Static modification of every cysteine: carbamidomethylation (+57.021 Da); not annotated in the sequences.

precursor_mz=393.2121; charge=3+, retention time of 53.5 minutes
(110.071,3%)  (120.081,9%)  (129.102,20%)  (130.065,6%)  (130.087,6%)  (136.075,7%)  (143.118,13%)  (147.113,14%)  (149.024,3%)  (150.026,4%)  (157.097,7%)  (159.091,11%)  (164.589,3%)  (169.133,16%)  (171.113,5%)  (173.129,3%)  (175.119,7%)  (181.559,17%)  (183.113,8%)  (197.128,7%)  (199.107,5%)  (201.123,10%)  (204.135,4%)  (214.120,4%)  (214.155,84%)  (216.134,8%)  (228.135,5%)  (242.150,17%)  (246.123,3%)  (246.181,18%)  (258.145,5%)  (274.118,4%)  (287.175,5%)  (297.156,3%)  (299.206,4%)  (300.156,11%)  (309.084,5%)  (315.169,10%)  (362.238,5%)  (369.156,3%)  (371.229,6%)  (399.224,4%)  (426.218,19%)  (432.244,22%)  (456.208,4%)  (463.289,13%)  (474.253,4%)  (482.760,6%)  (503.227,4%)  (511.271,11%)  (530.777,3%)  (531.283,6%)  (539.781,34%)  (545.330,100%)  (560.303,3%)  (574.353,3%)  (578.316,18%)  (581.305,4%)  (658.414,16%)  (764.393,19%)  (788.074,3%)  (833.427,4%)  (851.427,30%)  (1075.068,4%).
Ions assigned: y1 +K = 147.113, y3 +SK = 362.238, y4 +T = 463.289, y5 +D = 578.316, y6 +W = 764.393, y7 +S = 851.427, y7++ = 426.218, y8++ +L = 482.760, y9++ +G = 511.271, y10++ +G = 539.781, b2 +VG = 157.097, b3 +G = 214.120, y1-NH3 = 130.087, y5-H2O = 560.303, y10-H2O++ = 530.777, a2 = 129.102, GGL internal = 228.135, GLS internal = 258.145, GGLS internal = 315.169, imm W = 159.091
Leading candidate: VGGLSWDTSKK, 99%
Modified residues: none
Monoisotopic mass: 1176.6139 Da
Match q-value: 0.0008
Source protein: Heterogeneous nuclear ribonucleoprotein A/B (Hnrnpab, Q99020)
Protein positions: 79-89
Precursor neutral mass: 1176.614 Da
Residues the ladder does not order: S9-K10

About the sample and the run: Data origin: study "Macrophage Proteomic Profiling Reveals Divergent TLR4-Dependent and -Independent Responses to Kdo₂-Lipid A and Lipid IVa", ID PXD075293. Species: Mus musculus. The sample: strain: immortalized bone-marrow-derived macrophages (iBMDM); material: cells; genotype: wild type; treatment: Pam3CSK4 priming then transfected Kdo2-lipid A (double stimulation); time: 6 h priming then 24 h transfection. The proteins had been digested by trypsin. The instrument in this experiment was LTQ Orbitrap Elite; ions were fragmented by HCD.